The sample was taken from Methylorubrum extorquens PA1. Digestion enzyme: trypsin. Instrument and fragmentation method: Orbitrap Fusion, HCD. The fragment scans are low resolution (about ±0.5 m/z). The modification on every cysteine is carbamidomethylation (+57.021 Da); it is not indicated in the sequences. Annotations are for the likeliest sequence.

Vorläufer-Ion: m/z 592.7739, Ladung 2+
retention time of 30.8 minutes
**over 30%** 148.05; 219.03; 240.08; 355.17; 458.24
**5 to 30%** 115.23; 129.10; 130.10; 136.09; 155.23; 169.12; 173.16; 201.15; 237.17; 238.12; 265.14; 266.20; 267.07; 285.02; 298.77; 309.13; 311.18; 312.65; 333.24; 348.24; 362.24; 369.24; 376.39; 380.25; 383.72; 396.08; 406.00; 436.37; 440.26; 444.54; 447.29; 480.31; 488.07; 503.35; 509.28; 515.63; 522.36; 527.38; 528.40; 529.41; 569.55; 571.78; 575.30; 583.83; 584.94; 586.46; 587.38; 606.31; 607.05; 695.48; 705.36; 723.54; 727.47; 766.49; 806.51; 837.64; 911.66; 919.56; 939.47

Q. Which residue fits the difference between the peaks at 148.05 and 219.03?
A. Gap 70.98: alanine (A), residue mass 71.04.

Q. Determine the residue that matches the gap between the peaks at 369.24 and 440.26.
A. Here the gap is 71.02, a match for alanine (A) with its residue mass of 71.04.

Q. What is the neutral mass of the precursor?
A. 1183.533 Da [(m/z − 1.00728) × 2].

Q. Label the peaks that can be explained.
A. 148.05 = y1, 219.03 = y2, 458.24 = y5, 201.15 = b2, 369.24 = b4, 440.26 = b5, 727.47 = b8, 806.51 = b9-18, 173.16 = a2, 583.83 = parent-18^2+

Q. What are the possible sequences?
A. AEPAAESAPAAAE
Estimated confidence: 0.99
Next best: none in contention